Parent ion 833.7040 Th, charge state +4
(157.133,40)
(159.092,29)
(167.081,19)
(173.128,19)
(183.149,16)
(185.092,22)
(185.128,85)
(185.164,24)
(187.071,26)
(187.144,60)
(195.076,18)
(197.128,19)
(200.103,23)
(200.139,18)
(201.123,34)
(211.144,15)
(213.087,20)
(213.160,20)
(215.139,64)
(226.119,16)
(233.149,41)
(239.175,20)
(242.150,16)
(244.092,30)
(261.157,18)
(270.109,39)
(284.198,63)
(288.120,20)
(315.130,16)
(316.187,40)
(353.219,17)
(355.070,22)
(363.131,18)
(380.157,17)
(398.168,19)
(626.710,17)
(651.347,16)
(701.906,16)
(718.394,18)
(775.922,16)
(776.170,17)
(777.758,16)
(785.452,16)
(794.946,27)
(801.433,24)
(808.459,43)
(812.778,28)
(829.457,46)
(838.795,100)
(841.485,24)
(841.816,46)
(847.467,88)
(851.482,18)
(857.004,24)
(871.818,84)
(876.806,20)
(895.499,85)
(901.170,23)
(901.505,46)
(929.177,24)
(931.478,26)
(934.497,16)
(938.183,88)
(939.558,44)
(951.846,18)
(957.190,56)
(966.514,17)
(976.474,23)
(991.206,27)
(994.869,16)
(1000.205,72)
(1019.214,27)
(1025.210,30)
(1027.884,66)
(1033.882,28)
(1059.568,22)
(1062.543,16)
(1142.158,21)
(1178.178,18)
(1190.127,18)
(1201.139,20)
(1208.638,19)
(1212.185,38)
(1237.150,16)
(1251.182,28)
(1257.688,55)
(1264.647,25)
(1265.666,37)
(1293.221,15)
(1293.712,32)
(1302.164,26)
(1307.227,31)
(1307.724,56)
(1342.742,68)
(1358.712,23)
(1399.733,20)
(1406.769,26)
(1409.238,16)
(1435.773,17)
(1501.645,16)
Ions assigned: 233.149 y2 | 185.128 b2 | 284.198 b3 | 939.558 b16 2+ | 626.710 b16 3+ | 1142.158 b19 2+ | 785.452 b20 3+ | 1257.688 b21 2+ | 838.795 b21 3+ | 1307.227 b22 2+ | 871.818 b22 3+ | 1342.742 b23 2+ | 895.499 b23 3+ | 1406.769 b24 2+ | 938.183 b24 3+ | 957.190 b25 3+ | 1000.205 b26 3+ | 1033.882 b27 3+ | 215.139 y2-H2O | 316.187 y3-H2O | 157.133 a2 | 270.109 internal GET-H2O | 288.120 internal GET | 315.130 internal QGE | 1307.724 b22 2+ isotope
Assignment: LAVLNEKLTILERRIDYLEAC[Carbamidomethyl]VAQGETLT
Confidence: fairly high
PTMs: carbamidomethylation on C21
Formula: C146H247N39O47S
Calculated monoisotopic mass: 3330.7857 Da
Precursor mass error: +0.3 ppm
Intensity explained: 40%

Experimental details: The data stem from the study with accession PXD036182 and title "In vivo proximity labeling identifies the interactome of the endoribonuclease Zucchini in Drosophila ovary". The biological source of the sample is Drosophila melanogaster. Recorded for this sample: material: ovary; genotype: transgenic Zucchini-TurboID; treatment: bait: Zucchini-TurboID; extract: streptavidin-enriched biotinylated peptides. Peptides were generated by digestion with trypsin. Fragment spectra were generated by HCD and measured on Orbitrap Eclipse.